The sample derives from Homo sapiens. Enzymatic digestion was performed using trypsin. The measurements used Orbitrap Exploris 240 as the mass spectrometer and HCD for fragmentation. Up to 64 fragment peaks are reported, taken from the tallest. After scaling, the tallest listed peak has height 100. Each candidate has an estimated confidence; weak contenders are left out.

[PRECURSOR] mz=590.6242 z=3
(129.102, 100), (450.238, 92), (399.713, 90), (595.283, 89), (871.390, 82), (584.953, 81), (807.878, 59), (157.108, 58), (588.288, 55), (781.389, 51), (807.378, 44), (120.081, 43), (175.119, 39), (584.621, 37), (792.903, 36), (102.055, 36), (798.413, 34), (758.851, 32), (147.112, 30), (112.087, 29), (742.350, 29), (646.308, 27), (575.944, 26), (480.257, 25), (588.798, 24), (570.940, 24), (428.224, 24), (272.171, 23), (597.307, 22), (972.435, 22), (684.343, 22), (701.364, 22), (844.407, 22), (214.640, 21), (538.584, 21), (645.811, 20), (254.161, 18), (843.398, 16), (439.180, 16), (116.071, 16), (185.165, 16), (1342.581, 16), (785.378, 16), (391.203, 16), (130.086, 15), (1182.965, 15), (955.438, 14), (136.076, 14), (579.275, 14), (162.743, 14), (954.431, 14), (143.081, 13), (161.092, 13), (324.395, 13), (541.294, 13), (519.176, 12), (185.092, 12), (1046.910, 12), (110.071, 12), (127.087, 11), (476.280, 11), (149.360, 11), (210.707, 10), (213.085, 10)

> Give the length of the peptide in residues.
15 amino acid residues.

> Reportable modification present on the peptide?
Nope.

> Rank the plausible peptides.
RPPEDFETPSGERPR
P(correct): 99%

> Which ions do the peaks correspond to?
[(102.055, "E immonium"), (112.087, "R-NH3 immonium"), (120.081, "F immonium"), (157.108, "y1-H2O"), (175.119, "y1"), (185.092, "internal PS"), (214.640, "y3++"), (254.161, "b2"), (272.171, "y2"), (391.203, "y7-NH3++"), (399.713, "y7++"), (439.180, "internal PPED"), (450.238, "y8++"), (480.257, "b4"), (538.584, "y14+++"), (584.621, "precursor-H2O+++"), (584.953, "precursor-NH3+++"), (588.288, "y10++"), (595.283, "b5"), (597.307, "y5-NH3"), (645.811, "y11++"), (646.308, "y11++ M+1"), (684.343, "y6-NH3"), (701.364, "y6"), (742.350, "b6"), (758.851, "y13++"), (781.389, "y7-NH3"), (798.413, "y7"), (807.378, "y14++"), (807.878, "y14++ M+1"), (843.398, "a7"), (871.390, "b7"), (954.431, "b8-H2O"), (955.438, "b8-H2O M+1"), (972.435, "b8"), (1342.581, "b12")]